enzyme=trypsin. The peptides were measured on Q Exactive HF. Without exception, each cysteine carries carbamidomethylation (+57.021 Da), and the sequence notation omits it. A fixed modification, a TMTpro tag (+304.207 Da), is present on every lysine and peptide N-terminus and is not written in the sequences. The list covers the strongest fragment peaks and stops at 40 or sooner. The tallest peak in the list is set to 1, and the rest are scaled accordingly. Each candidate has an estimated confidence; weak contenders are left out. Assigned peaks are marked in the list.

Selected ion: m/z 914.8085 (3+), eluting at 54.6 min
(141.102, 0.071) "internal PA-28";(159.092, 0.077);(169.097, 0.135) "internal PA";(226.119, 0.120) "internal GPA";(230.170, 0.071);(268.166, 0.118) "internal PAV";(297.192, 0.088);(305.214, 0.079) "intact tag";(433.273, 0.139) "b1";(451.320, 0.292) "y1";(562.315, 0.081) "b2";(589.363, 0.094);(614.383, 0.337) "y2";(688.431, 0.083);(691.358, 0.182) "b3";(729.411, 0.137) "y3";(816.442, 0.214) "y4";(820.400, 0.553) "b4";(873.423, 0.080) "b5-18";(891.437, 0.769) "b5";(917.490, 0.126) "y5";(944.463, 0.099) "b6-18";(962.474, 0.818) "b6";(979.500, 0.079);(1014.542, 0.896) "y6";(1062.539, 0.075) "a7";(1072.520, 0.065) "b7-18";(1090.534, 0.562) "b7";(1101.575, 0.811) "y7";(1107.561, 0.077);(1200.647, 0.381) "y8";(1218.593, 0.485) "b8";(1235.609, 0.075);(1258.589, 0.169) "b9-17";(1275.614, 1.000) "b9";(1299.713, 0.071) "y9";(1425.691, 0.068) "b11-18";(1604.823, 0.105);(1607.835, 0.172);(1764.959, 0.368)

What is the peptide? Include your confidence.
QEEEAAQQGPAVVSPTSDYK [confident, 99%]

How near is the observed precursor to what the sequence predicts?
Calc. m/z 914.8074, error +1.2 ppm.

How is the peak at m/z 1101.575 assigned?
m/z 1101.575 is identified as y7, representing the last 7 residues (SPTSDYK), charge 1+.